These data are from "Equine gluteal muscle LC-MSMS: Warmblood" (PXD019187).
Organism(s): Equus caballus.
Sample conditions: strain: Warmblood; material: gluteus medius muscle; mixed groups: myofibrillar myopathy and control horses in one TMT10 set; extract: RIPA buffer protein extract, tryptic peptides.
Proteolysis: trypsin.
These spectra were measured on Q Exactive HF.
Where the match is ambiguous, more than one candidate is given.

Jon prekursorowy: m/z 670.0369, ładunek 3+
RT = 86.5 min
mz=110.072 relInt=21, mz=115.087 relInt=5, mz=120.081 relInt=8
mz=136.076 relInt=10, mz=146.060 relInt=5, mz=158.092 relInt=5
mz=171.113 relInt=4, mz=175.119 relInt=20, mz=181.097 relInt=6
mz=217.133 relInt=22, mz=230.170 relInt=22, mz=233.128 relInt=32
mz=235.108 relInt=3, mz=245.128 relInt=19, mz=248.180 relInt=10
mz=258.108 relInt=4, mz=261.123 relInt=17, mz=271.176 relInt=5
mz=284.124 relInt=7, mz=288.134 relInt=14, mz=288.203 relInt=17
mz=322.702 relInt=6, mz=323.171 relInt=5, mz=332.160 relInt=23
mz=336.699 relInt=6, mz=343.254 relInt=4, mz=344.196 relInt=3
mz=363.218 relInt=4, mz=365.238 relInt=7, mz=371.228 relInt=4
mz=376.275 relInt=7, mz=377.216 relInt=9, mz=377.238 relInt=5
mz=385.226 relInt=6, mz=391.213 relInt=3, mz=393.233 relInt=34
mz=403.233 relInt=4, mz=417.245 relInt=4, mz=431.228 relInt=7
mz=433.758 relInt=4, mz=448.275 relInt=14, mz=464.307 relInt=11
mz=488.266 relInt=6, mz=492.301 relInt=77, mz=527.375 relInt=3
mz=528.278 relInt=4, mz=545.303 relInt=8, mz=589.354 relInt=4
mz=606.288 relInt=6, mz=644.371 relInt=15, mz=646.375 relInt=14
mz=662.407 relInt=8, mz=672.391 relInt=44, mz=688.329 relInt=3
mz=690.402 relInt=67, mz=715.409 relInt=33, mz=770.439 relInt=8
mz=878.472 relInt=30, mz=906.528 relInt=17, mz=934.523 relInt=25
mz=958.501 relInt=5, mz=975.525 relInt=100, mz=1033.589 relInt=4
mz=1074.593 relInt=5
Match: [TMT6plex]-YVPTPFVPYAVQELR (secure)
Explained intensity: 80% | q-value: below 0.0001 | From protein: Phosphoglucomutase 2 like 1 (PGM2L1, A0A9L0RZS5) | Location: 151-165 | Measured neutral mass: 2007.089 Da
Peak identities: y_1 +R 175.119, y_2 +L 288.203, y_3 +E 417.245, y_4 +Q 545.303, y_5 +V 644.371, y_6 +A 715.409, y_7 +Y 878.472, y_8 +P 975.525, y_8++ 488.266, y_9 +V 1074.593, b_1 +[TMT6plex]-Y 393.233, b_2 +V 492.301, b_3 +P 589.354, b_4 +T 690.402, b_6 +PF 934.523, b_7 +V 1033.589, y_1-NH3 158.092, y_2-NH3 271.176, y_4-NH3 528.278, y_7-NH3++ 431.228, y_8-NH3 958.501, b_4-H2O 672.391, a_1 365.238, a_2 464.307, a_4 662.407, a_6 906.528, internal AV 171.113, internal PF-CO 217.133, internal PY-CO 233.128, internal YA 235.108, internal PF 245.128, internal QE 258.108, internal PY 261.123, internal PYA 332.160, internal PFV 344.196, internal PYAVQE 688.329, imm. F 120.081, imm. Y 136.076, intact tag 230.170